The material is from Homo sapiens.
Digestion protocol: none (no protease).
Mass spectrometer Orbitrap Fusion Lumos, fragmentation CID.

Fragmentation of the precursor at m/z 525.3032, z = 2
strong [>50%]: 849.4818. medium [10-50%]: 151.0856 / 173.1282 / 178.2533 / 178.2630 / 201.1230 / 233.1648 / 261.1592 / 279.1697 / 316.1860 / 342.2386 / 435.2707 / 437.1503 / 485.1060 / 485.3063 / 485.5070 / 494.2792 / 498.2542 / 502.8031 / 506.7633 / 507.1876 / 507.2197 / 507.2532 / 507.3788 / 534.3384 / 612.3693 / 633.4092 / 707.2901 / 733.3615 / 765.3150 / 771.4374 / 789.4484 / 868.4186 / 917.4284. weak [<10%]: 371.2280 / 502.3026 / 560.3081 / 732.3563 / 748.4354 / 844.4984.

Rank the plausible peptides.
TVTDVVRFI
Assignment confidence: high, 99%

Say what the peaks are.
279.1697	y2
435.2707	y3
534.3384	y4
633.4092	y5
748.4354	y6
849.4818	y7
201.1230	b2
771.4374	b7
261.1592	y2-18
498.2542	b5-18
173.1282	a2

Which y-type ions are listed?
y2, y3, y4, y5, y6 and y7.

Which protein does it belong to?
Scm-like with four MBT domains protein 2 (SFMBT2, Q5VUG0), residues 825 to 833.